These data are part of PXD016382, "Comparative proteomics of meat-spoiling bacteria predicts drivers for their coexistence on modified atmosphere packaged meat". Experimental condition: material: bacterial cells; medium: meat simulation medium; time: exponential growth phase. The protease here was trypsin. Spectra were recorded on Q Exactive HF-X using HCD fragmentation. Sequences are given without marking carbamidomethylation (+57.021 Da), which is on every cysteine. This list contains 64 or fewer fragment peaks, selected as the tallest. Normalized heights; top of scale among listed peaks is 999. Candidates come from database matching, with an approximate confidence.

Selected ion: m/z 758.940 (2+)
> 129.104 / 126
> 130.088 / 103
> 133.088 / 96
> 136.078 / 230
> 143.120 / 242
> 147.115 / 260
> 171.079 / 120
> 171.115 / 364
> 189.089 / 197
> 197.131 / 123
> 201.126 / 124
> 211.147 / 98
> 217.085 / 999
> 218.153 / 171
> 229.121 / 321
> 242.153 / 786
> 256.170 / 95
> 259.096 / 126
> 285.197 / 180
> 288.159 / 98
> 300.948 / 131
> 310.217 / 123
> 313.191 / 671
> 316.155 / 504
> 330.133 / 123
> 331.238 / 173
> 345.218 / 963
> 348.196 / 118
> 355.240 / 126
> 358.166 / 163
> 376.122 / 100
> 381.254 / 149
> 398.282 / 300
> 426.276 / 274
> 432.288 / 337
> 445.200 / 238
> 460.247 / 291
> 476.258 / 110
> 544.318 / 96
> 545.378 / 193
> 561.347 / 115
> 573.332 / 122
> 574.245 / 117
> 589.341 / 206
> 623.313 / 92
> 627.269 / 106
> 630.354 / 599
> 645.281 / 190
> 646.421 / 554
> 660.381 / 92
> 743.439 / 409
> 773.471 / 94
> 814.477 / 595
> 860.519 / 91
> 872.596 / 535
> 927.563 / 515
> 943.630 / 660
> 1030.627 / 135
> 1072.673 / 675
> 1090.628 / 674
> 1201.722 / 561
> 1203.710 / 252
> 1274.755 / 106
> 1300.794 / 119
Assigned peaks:
y1 147.115
y2 218.153
y3 331.238
y4 432.288
y5 545.378
y6 646.421
y8 872.596
y9 943.630
y10 1072.673
y11 1201.722
y12 1300.794
b2 217.085
b3 316.155
b4 445.200
b5 574.245
b6 645.281
y1-18 129.104
y1-17 130.088
y2-17 201.126
b6-18 627.269
a2 189.089
a3 288.159
internal-EEA 330.133
internal-VEE 358.166
Top hit: TDVEEALLTLTLAK
Probability correct: 99%
Modified residues: none | Matched intensity: 41% | Cleavages seen: 11 of 13 | From protein: UPF0302 protein CKN69_10440 (CKN69_10440, A0A7Z8G3L5) | Species: Carnobacterium divergens
Further peaks fit a co-eluting peptide: GLAALYLAIGLDPTK, 2+, precursor 758.45. Ions: b2 171.115, b3 242.153, b4 313.191, y3 345.218, b5 426.276, y4 460.247, y5 573.332, b6 589.341, y6 630.354, y7 743.439, b8 773.471, y8 814.477, y9 927.563, y10 1090.628, y11 1203.710, y12 1274.755